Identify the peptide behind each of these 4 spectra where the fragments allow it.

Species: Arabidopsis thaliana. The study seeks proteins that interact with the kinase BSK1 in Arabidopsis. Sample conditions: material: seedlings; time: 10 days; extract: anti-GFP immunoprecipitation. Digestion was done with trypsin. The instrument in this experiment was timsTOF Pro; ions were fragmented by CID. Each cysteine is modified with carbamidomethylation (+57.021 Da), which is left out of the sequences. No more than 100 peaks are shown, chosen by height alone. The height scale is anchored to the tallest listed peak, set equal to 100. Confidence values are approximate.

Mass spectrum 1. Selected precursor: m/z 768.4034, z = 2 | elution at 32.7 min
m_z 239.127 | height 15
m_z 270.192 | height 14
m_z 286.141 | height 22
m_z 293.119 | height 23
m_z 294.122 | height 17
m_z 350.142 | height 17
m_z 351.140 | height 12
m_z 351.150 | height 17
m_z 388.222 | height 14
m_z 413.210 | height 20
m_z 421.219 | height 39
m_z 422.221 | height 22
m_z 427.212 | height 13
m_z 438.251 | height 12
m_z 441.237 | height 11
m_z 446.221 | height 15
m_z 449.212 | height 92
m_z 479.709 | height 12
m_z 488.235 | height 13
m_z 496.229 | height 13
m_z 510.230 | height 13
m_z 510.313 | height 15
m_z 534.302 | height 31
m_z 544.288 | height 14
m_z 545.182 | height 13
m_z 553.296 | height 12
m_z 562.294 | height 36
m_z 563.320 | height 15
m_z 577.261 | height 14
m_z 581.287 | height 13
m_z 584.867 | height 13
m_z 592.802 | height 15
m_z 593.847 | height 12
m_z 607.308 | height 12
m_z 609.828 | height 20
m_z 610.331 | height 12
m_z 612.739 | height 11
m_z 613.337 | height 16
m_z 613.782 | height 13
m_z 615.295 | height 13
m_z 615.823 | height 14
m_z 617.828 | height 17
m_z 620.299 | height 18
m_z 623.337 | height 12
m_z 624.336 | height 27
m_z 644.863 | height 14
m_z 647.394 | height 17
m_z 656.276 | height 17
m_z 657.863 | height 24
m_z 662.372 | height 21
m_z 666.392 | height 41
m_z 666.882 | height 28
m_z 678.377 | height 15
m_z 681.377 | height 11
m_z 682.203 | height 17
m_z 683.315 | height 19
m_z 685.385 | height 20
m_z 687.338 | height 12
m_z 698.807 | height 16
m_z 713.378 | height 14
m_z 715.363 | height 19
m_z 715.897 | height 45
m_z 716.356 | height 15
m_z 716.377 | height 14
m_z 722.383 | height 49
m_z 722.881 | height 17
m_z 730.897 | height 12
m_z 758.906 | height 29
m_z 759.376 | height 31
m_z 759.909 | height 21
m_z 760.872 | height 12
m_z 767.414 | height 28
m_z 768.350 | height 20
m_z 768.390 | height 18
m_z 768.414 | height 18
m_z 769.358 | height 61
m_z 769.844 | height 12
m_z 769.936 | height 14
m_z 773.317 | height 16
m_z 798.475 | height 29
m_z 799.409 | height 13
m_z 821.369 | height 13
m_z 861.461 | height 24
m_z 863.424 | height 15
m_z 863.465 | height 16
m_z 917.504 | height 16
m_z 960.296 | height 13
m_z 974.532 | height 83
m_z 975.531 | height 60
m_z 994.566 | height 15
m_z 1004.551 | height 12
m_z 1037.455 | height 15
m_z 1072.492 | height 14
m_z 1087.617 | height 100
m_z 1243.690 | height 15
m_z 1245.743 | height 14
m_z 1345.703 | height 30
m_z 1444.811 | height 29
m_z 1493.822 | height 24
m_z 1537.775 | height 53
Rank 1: YEGVILNKSQNITG
Match confidence: strong, 85%
Alternatives: none
Chemical formula: C67H110N18O23
Marked peaks: b2 (293.119), b3 (350.142), b4 (449.212), b5-H2O (544.288), b5 (562.294), y11 2+ (593.847), y13-NH3 2+ (678.377), b13-NH3 2+ (722.383), b13-NH3 2+ iso1 (722.881), b13 2+ (730.897), precursor 2+ (768.414), y8 (861.461), b8 (917.504), y9 (974.532), y9 iso1 (975.531), b9 (1004.551), y10 (1087.617), y12 (1243.690)

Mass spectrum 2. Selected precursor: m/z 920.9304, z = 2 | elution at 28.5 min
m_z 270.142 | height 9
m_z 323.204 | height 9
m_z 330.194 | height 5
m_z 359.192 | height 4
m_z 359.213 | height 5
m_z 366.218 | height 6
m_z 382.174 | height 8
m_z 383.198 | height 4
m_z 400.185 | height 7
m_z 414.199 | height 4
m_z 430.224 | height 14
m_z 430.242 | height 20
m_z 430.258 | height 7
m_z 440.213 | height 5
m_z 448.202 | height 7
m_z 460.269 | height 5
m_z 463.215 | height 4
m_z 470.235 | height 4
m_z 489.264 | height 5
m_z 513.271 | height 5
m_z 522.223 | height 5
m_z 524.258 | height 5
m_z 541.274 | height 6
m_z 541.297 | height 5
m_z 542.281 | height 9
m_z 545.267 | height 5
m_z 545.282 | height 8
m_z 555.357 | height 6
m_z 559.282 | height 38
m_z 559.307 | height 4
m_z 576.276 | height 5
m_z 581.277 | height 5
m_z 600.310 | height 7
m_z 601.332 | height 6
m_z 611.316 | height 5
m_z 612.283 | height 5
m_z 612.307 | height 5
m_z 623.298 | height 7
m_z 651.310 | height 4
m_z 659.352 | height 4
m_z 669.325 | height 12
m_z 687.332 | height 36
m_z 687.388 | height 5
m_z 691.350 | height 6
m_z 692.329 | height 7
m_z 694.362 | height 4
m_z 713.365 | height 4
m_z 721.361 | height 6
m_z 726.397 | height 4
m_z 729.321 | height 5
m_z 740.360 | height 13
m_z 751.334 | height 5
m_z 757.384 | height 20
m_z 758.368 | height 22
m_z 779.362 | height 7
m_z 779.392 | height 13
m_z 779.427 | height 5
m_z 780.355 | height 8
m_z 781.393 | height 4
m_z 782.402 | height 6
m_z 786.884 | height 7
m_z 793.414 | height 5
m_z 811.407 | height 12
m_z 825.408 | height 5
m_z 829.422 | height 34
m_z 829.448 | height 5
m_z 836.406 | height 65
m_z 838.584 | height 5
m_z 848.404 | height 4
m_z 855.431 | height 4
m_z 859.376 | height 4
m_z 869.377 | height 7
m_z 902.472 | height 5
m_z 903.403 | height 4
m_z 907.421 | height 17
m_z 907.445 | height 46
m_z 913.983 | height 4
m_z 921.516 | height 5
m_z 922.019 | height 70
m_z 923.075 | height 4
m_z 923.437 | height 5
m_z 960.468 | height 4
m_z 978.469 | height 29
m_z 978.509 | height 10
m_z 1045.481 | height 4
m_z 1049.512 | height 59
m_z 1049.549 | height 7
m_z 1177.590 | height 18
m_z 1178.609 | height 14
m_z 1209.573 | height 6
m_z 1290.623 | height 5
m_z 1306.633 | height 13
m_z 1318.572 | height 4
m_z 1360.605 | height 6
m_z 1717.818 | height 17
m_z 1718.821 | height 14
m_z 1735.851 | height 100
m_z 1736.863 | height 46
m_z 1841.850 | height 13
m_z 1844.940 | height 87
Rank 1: unassigned

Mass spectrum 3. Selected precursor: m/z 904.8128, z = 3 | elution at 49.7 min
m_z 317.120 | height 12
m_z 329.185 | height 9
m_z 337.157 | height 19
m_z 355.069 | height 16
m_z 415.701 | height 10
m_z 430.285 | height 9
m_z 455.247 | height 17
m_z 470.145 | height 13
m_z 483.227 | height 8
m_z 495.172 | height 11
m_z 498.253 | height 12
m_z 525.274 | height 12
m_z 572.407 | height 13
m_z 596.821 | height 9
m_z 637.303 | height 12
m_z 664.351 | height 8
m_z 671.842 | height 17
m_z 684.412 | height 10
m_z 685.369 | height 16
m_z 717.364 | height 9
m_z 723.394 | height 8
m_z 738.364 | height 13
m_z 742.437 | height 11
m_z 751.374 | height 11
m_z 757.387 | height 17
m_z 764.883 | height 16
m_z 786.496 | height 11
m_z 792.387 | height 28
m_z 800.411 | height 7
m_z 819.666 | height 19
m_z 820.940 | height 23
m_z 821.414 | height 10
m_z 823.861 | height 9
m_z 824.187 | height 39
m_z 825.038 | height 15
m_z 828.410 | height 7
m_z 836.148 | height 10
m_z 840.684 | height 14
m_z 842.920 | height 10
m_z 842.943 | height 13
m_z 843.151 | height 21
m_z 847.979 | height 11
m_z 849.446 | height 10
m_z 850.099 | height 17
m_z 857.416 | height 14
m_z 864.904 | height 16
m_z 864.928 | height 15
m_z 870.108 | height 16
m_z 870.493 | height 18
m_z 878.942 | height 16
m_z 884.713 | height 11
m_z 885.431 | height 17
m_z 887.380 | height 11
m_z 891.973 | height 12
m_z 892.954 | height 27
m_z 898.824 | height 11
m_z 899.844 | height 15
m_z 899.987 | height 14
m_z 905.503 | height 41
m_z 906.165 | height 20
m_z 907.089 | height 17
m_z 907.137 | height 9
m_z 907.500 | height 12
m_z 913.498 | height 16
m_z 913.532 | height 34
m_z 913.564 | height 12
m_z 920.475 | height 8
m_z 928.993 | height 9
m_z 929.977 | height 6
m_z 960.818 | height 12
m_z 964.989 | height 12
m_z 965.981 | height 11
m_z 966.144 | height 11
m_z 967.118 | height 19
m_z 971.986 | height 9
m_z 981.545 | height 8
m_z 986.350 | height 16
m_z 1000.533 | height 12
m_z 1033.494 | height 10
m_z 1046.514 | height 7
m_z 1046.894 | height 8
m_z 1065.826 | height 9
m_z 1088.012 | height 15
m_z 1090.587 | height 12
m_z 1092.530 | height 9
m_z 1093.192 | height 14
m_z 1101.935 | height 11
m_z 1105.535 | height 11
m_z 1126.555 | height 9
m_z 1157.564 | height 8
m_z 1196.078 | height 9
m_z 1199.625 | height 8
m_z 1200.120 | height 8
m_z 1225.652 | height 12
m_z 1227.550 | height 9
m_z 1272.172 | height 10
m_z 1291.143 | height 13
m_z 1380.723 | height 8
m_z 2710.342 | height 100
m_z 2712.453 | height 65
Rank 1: not identified

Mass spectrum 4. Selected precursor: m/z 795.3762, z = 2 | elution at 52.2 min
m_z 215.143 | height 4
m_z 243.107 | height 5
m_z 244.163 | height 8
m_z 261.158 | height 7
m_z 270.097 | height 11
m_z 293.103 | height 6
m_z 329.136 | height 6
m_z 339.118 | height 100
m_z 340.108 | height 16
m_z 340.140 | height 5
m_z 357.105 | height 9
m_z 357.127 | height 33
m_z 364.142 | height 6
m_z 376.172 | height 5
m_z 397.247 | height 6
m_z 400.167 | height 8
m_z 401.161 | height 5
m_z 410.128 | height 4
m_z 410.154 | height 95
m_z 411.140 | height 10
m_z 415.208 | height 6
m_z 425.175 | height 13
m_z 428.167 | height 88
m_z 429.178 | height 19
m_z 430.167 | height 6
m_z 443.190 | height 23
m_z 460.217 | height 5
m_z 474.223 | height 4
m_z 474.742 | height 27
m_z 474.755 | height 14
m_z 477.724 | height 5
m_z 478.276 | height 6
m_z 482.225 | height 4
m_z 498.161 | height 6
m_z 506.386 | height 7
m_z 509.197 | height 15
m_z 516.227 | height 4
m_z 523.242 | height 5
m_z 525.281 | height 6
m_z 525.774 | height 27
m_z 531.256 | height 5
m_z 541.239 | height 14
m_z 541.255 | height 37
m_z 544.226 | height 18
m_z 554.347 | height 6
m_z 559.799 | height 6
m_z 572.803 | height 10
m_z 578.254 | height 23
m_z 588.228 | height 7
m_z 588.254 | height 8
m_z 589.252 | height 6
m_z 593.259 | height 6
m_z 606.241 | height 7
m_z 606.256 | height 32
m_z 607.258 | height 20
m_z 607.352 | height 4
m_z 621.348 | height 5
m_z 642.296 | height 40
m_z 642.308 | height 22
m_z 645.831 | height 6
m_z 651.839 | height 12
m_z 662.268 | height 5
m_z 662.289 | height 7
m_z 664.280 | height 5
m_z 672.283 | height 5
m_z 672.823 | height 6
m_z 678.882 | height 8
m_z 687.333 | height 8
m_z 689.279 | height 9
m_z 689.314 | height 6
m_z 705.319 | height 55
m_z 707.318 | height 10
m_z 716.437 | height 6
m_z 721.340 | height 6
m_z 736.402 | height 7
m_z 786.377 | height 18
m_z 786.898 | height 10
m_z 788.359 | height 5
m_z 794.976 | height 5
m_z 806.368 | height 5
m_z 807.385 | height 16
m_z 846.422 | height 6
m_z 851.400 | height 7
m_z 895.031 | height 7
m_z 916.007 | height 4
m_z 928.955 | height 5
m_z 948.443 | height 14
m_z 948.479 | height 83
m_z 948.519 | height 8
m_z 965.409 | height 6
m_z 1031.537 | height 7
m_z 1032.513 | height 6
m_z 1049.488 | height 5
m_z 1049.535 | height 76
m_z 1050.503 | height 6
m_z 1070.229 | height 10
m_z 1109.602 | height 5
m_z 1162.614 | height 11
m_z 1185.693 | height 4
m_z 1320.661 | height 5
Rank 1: unknown